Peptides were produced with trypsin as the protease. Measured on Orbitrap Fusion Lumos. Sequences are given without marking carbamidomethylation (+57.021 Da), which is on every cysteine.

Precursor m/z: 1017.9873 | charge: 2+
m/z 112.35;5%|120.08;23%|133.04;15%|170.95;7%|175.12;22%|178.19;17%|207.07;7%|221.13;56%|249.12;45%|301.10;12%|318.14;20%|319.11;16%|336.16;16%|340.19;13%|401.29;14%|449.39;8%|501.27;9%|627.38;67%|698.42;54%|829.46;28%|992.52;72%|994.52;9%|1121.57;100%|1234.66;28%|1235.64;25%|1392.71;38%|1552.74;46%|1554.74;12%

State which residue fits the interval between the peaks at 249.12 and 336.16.
The difference is 87.04, which corresponds to serine (S), residue mass 87.03.

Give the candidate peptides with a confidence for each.
TFSFCGTIEYMAPEIIR - 99%

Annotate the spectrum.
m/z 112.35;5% none|120.08;23% Imm-F|133.04;15% Imm-C(cam)|170.95;7% none|175.12;22% y1|178.19;17% none|207.07;7% none|221.13;56% a2|249.12;45% b2|301.10;12% int(CGT-H2O)|318.14;20% b3-H2O|319.11;16% int(CGT)|336.16;16% b3|340.19;13% int(PEI)|401.29;14% y3|449.39;8% none|501.27;9% none|627.38;67% y5|698.42;54% y6|829.46;28% y7|992.52;72% y8|994.52;9% none|1121.57;100% y9|1234.66;28% y10|1235.64;25% none|1392.71;38% y12|1552.74;46% y13|1554.74;12% none

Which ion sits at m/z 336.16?
The ion observed at m/z 336.16 is b3. It represents the first 3 residues (TFS), charge 1+.

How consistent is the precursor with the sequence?
That is an error of +0.5 ppm, since the calculated m/z is 1017.9868.

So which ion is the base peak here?
mz=1121.57; ion=y9; description=the last 9 residues (EYMAPEIIR), charge 1+